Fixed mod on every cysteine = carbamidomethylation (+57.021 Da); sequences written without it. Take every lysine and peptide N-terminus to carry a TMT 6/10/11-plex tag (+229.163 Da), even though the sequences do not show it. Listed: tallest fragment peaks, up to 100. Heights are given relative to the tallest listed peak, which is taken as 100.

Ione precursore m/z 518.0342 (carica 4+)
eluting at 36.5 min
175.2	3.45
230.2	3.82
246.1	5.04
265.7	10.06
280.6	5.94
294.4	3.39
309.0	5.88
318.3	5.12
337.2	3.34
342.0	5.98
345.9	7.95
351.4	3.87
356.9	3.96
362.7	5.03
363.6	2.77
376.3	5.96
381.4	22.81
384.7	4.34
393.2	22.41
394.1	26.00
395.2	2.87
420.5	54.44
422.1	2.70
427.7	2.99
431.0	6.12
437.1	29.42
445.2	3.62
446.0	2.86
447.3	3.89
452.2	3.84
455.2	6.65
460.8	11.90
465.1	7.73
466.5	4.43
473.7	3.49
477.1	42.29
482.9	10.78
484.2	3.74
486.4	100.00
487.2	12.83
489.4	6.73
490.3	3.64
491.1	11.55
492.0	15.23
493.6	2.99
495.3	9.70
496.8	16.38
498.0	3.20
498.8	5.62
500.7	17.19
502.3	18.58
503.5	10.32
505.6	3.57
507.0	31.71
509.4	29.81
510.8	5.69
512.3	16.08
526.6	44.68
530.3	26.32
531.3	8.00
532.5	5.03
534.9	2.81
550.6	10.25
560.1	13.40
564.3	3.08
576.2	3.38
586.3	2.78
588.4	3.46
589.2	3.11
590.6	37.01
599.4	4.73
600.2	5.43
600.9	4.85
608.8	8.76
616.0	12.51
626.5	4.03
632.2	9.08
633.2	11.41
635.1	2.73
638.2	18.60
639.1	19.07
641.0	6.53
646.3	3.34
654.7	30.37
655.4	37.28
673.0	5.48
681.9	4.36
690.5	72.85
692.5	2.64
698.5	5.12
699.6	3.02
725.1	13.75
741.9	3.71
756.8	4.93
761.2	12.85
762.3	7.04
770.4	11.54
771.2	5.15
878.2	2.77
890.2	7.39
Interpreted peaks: {"175.2": "y1", "246.1": "y2", "265.7": "y4(2+)", "381.4": "y6(2+)", "393.2": "y3", "394.1": "b6(3+)", "420.5": "b3(2+)", "460.8": "b8(3+)", "477.1": "b4(2+)", "512.3": "y4-H2O", "526.6": "b5(2+)", "530.3": "y4", "531.3": "y4 isotope", "590.6": "b6(2+)", "608.8": "b11(3+)", "616.0": "y10(2+)", "655.4": "b7(2+)", "690.5": "b8(2+) or y5", "761.2": "y6", "762.3": "y6 isotope", "770.4": "b9(2+)"}
What it could be:
1. KHDLVQEACHFAR: 99%
Modifications: only the fixed ones; Precursor error: +1.7 ppm; Explained intensity: 42%; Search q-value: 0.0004; From protein: Phosphatidylinositol 4-phosphate 3-kinase C2 domain-containing subunit beta (PIK3C2B, O00750); Protein's organism: Homo sapiens; Observed mass: 2068.108 Da; Residues the ladder does not order: K1-D3

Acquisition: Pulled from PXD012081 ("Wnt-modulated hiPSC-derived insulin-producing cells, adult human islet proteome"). The sample originates from Homo sapiens. The sample: run type: fraction series; material: hiPSC-derived pancreatic endocrine cells and adult pancreatic islets (mixed in TMT pool); extract: basic pH reversed-phase peptide fraction. The proteins were cleaved with trypsin. Note that the data were acquired on Orbitrap Fusion with CID fragmentation. Expect fragment mass errors of up to 0.5 m/z.